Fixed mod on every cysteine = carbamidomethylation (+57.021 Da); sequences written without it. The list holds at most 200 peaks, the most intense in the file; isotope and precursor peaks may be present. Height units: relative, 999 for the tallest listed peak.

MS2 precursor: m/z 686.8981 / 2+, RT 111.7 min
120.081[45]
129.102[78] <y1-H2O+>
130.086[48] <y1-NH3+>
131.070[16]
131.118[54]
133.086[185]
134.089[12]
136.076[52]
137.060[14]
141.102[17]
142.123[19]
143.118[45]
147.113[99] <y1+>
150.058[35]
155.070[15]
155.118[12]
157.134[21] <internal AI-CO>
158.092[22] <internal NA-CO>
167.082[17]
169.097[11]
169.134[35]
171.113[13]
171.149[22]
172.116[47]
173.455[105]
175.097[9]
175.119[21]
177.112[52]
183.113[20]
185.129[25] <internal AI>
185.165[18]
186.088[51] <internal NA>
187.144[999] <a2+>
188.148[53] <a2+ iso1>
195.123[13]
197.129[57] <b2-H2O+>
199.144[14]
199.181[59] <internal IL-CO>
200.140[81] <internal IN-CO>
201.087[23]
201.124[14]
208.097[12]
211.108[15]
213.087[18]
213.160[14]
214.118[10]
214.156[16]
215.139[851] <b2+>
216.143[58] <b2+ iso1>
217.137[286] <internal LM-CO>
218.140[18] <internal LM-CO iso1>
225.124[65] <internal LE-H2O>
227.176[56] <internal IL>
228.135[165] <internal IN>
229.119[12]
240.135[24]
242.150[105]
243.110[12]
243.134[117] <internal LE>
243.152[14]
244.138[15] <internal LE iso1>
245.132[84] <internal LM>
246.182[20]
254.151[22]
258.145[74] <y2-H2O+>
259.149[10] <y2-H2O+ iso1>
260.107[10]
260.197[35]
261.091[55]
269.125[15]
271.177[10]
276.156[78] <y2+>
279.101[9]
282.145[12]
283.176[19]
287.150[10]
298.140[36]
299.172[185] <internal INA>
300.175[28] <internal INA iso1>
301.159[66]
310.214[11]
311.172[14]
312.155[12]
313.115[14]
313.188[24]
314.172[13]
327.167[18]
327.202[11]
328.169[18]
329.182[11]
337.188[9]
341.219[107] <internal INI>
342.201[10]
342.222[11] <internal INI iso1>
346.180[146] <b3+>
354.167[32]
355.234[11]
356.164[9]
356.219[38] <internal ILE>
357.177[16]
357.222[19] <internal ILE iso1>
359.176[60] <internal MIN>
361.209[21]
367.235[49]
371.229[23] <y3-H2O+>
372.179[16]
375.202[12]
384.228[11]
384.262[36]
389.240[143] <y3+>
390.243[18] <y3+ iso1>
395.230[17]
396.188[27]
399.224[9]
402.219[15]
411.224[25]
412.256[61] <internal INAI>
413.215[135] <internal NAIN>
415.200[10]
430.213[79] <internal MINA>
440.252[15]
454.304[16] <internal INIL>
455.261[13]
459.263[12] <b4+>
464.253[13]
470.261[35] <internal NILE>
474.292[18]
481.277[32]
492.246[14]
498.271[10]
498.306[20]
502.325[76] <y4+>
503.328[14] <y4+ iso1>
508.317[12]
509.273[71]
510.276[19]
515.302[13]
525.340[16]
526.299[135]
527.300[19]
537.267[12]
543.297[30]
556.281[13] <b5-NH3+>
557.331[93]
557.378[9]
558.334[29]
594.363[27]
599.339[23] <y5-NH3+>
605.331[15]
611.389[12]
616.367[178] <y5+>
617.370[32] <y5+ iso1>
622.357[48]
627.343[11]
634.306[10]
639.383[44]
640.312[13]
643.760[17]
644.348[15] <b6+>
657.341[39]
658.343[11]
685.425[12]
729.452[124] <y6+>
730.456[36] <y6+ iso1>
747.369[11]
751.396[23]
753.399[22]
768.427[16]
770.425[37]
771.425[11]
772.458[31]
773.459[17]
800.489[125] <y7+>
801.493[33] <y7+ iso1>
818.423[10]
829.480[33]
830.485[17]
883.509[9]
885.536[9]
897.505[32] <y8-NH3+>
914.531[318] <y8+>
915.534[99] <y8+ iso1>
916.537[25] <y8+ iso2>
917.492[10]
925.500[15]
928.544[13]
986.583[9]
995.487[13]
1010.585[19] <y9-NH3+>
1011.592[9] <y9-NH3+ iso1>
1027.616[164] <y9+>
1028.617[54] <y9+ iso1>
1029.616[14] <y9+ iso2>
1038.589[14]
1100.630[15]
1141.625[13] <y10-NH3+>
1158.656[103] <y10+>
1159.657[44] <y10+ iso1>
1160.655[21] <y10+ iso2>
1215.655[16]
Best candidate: TLMINAINILEK
How sure: 0.99
PTMs: none
Chemical formula: C61H109N15O18S
Theoretical neutral mass: 1371.7796 Da
Intensity explained: 66%
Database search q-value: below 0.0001
Protein match: DNA polymerase III PolC-type (polC, D5RFY0)
Precursor neutral mass: 1371.782 Da
Residues the ladder does not order: T1-L2

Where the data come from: This one is from Fusobacterium nucleatum subsp. nucleatum ATCC 23726. The sample: strain: ATCC 23726; material: cells; genome: NZ_CP028109.1. Peptides were generated by digestion with trypsin. These are HCD spectra acquired on Orbitrap Fusion.